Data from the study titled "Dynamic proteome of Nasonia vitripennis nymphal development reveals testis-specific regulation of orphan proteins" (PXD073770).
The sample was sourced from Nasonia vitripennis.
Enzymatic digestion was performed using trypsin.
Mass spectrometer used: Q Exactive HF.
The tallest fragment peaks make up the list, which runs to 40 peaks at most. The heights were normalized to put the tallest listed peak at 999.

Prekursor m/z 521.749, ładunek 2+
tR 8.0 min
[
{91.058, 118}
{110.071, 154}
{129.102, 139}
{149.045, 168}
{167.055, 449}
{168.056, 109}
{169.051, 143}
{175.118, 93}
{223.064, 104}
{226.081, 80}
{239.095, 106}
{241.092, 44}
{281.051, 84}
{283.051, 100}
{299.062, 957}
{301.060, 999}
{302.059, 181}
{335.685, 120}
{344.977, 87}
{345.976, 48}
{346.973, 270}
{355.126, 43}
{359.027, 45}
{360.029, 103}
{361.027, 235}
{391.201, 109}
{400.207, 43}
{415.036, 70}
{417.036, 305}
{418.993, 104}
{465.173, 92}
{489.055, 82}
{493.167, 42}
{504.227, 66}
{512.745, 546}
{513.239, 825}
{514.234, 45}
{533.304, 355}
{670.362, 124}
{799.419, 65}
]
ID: QDEHGTISR (99%)
Molecular formula: C41H67N15O17 | Bonds covered: 4 of 8 | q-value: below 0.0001 | Source protein: SHSP domain-containing protein (100118094, A0A7M7TCA2) | Protein positions: 118-126 | Neutral mass: 1041.483 Da
Labelled peaks: 110.071 = imm H, 175.118 = y1, 226.081 = b2-H2O, 335.685 = y6++, 355.126 = b3-H2O, 391.201 = y7-H2O++, 400.207 = y7++, 493.167 = b4-NH3, 512.745 = prec-H2O++, 513.239 = prec-NH3++, 533.304 = y5, 670.362 = y6